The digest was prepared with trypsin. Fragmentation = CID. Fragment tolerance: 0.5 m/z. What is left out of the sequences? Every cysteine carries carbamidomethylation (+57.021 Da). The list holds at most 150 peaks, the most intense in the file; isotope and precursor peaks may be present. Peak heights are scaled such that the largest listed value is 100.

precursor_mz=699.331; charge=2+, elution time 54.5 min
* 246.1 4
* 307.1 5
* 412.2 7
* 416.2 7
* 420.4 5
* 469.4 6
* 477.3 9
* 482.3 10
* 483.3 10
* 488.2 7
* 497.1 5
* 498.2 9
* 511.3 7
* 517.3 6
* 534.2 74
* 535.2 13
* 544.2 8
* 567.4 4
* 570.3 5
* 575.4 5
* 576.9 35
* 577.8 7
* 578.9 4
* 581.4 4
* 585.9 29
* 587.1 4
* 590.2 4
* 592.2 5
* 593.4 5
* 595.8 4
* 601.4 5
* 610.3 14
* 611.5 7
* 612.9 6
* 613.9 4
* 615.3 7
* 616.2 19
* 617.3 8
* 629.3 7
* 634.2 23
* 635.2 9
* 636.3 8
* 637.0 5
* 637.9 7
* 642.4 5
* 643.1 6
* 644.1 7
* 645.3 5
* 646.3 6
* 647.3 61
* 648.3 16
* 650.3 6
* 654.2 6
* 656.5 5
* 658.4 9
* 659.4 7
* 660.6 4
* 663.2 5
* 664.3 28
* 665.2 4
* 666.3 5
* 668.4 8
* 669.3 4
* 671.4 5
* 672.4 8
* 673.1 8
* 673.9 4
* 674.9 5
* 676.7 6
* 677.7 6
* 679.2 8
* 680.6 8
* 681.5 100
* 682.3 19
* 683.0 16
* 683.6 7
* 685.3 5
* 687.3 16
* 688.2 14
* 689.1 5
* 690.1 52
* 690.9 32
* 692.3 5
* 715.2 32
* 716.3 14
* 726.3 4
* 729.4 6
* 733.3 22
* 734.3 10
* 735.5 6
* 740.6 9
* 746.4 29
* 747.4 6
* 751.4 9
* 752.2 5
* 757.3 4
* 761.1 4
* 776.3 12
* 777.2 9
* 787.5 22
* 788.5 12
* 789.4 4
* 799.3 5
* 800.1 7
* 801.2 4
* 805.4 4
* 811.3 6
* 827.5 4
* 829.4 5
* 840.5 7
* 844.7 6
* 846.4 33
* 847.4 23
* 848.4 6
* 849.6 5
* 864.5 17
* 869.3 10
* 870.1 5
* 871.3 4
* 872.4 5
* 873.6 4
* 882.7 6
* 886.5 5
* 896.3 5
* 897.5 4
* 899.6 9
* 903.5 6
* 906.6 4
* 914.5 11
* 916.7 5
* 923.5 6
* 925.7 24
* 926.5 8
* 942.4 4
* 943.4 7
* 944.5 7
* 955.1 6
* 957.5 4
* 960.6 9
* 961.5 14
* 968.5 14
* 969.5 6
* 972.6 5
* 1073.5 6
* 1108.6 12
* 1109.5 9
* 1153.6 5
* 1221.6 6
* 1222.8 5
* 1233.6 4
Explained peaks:
307.1	y2
477.3	y4
517.3	y5-NH3
534.2	y5
535.2	y5 isotope
634.2	b5-H2O
647.3	y6
648.3	y6 isotope
690.1	precursor-H2O^2+
733.3	b6-H2O
746.4	y7
747.4	y7 isotope
829.4	y8-H2O
846.4	b7-H2O
847.4	y8
848.4	y8 isotope
903.5	b8-H2O
943.4	y9-H2O
944.5	y9-NH3
961.5	y9
1073.5	b10-H2O
1108.6	y10
1109.5	y10 isotope
1233.6	b11-H2O
Ranking:
#1 ECFNTVIGGLCK (99%)
Molecular formula: C59H96N16O19S2 | Theoretical neutral mass: 1396.6479 Da | Bonds covered: 8 of 11 | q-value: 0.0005 | Measured neutral mass: 1396.647 Da | Order taken from the database: E1-C2, G9-L10, C11-K12